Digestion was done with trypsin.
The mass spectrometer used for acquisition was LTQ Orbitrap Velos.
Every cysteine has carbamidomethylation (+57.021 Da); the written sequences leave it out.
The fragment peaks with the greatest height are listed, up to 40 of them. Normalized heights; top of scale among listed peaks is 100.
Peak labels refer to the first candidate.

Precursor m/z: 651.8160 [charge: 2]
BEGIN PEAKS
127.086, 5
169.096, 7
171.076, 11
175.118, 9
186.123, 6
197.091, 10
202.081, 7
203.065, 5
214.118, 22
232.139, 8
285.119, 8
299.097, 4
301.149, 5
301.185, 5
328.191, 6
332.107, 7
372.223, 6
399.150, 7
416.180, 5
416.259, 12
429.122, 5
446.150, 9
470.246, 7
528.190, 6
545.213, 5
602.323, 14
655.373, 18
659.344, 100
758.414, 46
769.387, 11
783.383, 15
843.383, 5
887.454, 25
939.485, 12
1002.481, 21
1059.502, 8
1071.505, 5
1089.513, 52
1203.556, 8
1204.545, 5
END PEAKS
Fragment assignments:
175.12: y1 +R
232.14: y2 +G
416.26: y4 +AL
602.32: y6 +GE
659.34: y7 +G
758.41: y8 +V
887.45: y9 +E
1002.48: y10 +D
1089.51: y11 +S
1203.56: y12 +N
214.12: b2 +VN
301.15: b3 +S
416.18: b4 +D
545.21: b5 +E
197.09: b2-NH3
399.15: b4-NH3
528.19: b5-NH3
186.12: a2
202.08: NS internal
203.07: SD internal
332.11: SDE internal
446.15: NSDE internal
Candidate sequences:
1) VNSDEVGGEALGR (high)
Modifications: none
Chemical formula: C52H87N17O22
Theoretical neutral mass: 1301.6212 Da
Precursor mass error: -2.8 ppm
Explained intensity: 73%
Cleavages seen: 10 of 12
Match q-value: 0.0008
Residues whose order the peaks leave open: G8-E9, A10-L11